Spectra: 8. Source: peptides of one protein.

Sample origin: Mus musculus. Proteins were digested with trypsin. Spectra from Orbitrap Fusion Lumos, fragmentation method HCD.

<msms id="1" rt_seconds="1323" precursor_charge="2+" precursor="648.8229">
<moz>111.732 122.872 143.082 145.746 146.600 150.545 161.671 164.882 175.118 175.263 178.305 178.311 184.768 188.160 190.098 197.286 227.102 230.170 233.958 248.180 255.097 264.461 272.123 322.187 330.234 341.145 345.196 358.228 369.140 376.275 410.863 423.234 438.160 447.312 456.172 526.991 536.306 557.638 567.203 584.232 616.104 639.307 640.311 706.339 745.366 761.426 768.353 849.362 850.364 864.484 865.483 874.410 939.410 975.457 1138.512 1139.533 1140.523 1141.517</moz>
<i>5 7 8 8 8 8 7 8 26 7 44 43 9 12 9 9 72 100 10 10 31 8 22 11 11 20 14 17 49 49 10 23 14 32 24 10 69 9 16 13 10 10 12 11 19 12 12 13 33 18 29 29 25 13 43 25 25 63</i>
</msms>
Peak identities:
175.12 y1+
322.19 y2+
423.23 y3+
639.31 y5+
768.35 y6+
939.41 y8+
358.23 b1+
745.37 b5+
874.41 b6+
975.46 b7+
330.23 a1+
640.31 p-NH3++
230.17 whole tag
Candidate peptides:
- [TMT6plex]-QGNESETFR | 0.99

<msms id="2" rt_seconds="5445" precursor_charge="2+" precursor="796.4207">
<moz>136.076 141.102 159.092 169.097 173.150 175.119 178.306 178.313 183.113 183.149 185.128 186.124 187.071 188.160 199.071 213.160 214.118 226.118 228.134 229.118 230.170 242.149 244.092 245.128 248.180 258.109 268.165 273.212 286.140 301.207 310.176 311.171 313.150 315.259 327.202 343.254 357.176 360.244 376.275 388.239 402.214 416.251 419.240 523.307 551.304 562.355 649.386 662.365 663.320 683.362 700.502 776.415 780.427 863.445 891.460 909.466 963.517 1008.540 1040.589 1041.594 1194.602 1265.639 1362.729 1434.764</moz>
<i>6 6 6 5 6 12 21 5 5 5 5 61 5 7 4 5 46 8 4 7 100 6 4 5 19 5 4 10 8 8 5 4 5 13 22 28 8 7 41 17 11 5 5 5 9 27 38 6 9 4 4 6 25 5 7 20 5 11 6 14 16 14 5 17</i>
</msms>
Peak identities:
376.28 y1+
562.36 y2+
649.39 y3+
780.43 y4+
909.47 y5+
1008.54 y6+
1194.60 y8+
1265.64 y9+
214.12 b2+
327.20 b3+
891.46 y5-H2O+
310.18 b3-NH3+
186.12 a2+
185.13 internal-LA
187.07 internal-GE
213.16 internal-VL
229.12 internal-EV
242.15 internal-LAG
258.11 internal-AGE
286.14 internal-GEV
357.18 internal-AGEV
159.09 immonium W
230.17 whole tag
Candidate peptides:
- NVLAGEVEMSWK[TMT6plex] | 0.99

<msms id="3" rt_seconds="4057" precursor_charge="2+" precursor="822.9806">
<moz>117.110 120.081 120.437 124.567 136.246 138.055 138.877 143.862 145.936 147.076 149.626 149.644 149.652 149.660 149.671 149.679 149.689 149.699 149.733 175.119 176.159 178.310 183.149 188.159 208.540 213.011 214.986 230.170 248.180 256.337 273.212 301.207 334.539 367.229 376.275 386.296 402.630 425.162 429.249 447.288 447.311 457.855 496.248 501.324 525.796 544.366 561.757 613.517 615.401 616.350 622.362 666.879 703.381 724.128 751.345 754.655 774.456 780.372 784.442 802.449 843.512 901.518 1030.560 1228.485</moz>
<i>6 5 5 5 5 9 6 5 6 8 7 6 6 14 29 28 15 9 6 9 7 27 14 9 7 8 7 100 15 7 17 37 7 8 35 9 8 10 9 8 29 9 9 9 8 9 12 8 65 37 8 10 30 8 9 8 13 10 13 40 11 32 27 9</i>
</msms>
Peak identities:
376.28 y1+
447.31 y2+
615.40 y4+
843.51 y6+
301.21 b1+
501.32 b3+
616.35 b4+
703.38 b5+
802.45 b6+
901.52 b7+
1030.56 b8+
784.44 b6-H2O+
273.21 a1+
386.30 a2+
774.46 a6+
230.17 whole tag
Candidate peptides:
- [TMT6plex]-AISDSVVEPAAK[TMT6plex] | 0.99

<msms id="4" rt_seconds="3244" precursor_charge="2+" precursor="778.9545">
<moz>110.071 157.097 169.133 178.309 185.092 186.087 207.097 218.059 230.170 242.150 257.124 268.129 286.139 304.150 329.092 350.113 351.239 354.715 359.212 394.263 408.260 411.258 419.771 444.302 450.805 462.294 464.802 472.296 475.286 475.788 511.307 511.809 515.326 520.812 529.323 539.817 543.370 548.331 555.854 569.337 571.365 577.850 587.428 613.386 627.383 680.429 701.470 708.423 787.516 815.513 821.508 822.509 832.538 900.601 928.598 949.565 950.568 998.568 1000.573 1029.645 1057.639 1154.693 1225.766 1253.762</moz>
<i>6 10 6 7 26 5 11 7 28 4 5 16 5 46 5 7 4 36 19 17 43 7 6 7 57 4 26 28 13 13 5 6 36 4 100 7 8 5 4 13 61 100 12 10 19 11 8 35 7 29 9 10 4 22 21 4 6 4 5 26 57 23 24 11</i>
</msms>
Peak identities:
207.10 y2+
304.15 y3+
587.43 b1+
701.47 b2+
815.51 b3+
928.60 b4+
1057.64 b5+
529.32 b5++
1154.69 b6+
577.85 b6++
1253.76 b7+
627.38 b7++
286.14 y3-H2O+
520.81 b5-NH3++
569.34 b6-NH3++
787.52 a3+
900.60 a4+
1029.65 a5+
1225.77 a7+
230.17 whole tag
Candidate peptides:
- [TMT6plex]-K[TMT6plex]NNLEPVPST | 0.99

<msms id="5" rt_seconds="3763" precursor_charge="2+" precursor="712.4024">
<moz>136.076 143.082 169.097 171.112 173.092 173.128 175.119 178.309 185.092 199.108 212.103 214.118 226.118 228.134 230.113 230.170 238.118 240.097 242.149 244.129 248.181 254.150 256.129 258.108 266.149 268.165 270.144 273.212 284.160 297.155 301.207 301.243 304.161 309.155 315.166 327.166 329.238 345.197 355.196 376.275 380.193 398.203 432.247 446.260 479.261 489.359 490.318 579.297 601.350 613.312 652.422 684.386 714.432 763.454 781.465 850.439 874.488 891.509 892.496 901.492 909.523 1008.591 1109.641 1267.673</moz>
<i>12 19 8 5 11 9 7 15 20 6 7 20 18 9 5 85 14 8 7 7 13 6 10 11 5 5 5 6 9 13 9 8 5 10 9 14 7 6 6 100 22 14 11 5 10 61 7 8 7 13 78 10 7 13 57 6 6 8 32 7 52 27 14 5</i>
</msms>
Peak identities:
376.28 y1+
489.36 y2+
652.42 y3+
781.47 y4+
909.52 y5+
1008.59 y6+
1109.64 y7+
143.08 b2+
214.12 b3+
315.17 b4+
763.45 y4-H2O+
891.51 y5-H2O+
892.50 y5-NH3+
446.26 y5-H2O++
297.16 b4-H2O+
398.20 b5-H2O+
173.09 internal-AT
226.12 internal-AAT-H2O
228.13 internal-VQ
230.11 internal-QE-CO
240.10 internal-QE-H2O
244.13 internal-AAT
258.11 internal-QE
136.08 immonium Y
230.17 whole tag
Candidate peptides:
- AAATTVQEYLK[TMT6plex] | 0.99

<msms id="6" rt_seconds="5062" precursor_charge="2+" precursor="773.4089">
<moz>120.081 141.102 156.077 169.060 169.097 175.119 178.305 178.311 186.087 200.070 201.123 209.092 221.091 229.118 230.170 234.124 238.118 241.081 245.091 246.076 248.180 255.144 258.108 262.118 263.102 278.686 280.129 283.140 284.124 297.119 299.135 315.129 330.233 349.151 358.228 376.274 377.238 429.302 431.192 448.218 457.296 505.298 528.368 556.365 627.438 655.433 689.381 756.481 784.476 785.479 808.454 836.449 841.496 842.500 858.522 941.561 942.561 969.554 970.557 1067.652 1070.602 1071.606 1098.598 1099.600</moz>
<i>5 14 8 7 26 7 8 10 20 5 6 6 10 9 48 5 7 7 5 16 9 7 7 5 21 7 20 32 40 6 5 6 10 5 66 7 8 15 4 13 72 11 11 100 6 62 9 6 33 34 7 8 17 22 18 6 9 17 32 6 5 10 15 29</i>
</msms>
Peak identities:
280.13 y2+
448.22 y4+
358.23 b1+
457.30 b2+
556.37 b3+
655.43 b4+
784.48 b5+
841.50 b6+
969.55 b7+
1098.60 b8+
262.12 y2-H2O+
263.10 y2-NH3+
431.19 y4-NH3+
330.23 a1+
429.30 a2+
528.37 a3+
627.44 a4+
756.48 a5+
941.56 a7+
1070.60 a8+
141.10 internal-PA-CO
169.10 internal-PA
186.09 internal-GQ
201.12 internal-VE-CO
229.12 internal-VE
258.11 internal-QE
283.14 internal-PAN
297.12 internal-EGQ-H2O
315.13 internal-EGQ
120.08 immonium F
230.17 whole tag
Candidate peptides:
- [TMT6plex]-QVVVEGQEPANF | 0.99

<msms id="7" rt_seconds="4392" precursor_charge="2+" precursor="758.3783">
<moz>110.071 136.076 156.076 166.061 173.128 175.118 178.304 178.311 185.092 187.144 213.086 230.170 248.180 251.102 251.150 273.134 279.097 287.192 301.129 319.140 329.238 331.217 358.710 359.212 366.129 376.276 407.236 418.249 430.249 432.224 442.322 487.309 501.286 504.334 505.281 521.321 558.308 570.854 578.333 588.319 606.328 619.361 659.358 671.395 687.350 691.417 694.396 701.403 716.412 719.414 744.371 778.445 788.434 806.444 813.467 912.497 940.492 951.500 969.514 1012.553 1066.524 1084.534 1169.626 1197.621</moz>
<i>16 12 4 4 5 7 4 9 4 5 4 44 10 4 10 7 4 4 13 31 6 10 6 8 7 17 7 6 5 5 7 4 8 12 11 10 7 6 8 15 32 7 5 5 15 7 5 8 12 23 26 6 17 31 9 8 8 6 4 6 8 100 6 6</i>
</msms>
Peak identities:
319.14 y2+
432.22 y3+
331.22 b1+
418.25 b2+
505.28 b3+
606.33 b4+
719.41 b5+
806.44 b6+
969.51 b7+
1084.53 b8+
1197.62 b9+
301.13 y2-H2O+
588.32 b4-H2O+
701.40 b5-H2O+
788.43 b6-H2O+
951.50 b7-H2O+
1066.52 b8-H2O+
578.33 a4+
691.42 a5+
778.45 a6+
1169.63 a9+
251.10 internal-SY
251.15 internal-IH
279.10 internal-YD
366.13 internal-SYD
110.07 immonium H
136.08 immonium Y
230.17 whole tag
Candidate peptides:
- [TMT6plex]-TSSTLSYDIHY | 0.99

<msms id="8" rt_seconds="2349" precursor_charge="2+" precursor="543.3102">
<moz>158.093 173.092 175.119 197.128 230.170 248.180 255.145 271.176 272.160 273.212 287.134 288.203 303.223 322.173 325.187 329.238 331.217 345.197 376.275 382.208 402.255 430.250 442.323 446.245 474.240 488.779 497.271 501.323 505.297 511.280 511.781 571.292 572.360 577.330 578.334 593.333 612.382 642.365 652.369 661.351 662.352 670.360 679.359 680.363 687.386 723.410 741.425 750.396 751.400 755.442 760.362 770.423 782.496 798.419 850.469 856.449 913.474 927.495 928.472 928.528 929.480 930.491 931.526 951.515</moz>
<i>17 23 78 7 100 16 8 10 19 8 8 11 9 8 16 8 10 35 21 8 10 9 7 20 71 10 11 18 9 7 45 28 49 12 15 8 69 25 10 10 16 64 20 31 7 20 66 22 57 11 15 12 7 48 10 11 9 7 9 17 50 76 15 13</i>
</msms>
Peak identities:
175.12 y1+
288.20 y2+
612.38 y5+
741.43 y6+
345.20 b1+
474.24 b2+
571.29 b3+
670.36 b4+
798.42 b5+
158.09 y1-NH3+
271.18 y2-NH3+
723.41 y6-H2O+
446.25 a2+
642.37 a4+
770.42 a5+
325.19 internal-PVQ
230.17 whole tag
Candidate peptides:
- [TMT6plex]-DEPVQIR | 0.99

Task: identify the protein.
Villin-1 (Vil1, Q62468).

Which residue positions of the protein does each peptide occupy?
TSSTLSYDIHY (54-64), QGNESETFR (100-108), NVLAGEVEMSWK (147-158), AISDSVVEPAAK (239-250), DEPVQIR (472-478), KNNLEPVPST (506-515), QVVVEGQEPANF (583-594), AAATTVQEYLK (673-683).

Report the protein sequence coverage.
Covered: 84 of 827 residues = 10%.